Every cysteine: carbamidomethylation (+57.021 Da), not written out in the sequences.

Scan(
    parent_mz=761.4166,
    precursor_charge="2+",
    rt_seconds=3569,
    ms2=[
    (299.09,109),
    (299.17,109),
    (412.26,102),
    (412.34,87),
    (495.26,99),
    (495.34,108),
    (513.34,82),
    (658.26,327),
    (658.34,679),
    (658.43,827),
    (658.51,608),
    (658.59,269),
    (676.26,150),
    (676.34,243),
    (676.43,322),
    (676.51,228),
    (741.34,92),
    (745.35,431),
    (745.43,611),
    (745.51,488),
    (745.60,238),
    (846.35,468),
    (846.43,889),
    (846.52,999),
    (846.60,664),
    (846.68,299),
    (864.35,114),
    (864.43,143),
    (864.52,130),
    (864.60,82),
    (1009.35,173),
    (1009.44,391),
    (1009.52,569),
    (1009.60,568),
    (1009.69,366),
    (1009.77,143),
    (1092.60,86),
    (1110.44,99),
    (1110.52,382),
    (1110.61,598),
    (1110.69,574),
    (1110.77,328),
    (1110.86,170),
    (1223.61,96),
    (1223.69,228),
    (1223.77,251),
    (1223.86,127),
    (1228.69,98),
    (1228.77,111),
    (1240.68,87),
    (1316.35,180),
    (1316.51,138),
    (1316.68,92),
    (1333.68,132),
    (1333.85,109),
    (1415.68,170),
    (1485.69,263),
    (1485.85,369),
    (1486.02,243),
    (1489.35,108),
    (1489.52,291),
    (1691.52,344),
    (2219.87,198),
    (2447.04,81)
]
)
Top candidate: VAQITYTSPATITR, 90%
PTMs: none
Chemical formula: C67H112N18O22
Calculated mass: 1520.8199 Da
Error: -0.8 ppm
Matched intensity: 28%
Measured neutral mass: 1520.819 Da
Residues the ladder does not order: V1-Q3, P9-R14
Marked peaks: 299.17 = b3; 412.26 = b4; 495.34 = b5-H2O; 513.34 = b5; 658.43 = y6; 676.43 = b6; 745.43 = y7; 846.52 = y8; 864.43 = b8; 1009.52 = y9; 1092.60 = y10-H2O; 1110.61 = y10; 1223.77 = y11; 1228.77 = b12-H2O; 1333.68 = y12-H2O

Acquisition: Organisms in this study: Mycoplasmoides genitalium G37 and Mycoplasma mycoides subsp. capri str. GM12. The study tests whether the surface protein hexosylation system, which uses hexoses cleaved from exogenous oligosaccharides, is conserved in minimal-genome mycoplasmas, including the synthetic minimal bacterium JCVI-Syn3A. Membrane-enriched proteins were digested and analysed by LC-MS/MS to find hexosylated peptides and sites. Experimental condition: strain: JCVI-Syn3A; material: membrane-enriched cell fraction; genotype: synthetic minimal genome; medium: SP4 medium with 3 mg/mL maltose; time: stationary phase; extract: trypsin/Lys-C digest, C18 cleanup. Digestion of the proteins employed trypsin. Analysis was carried out on LTQ Orbitrap Velos Pro. Fragment tolerance: 0.5 m/z.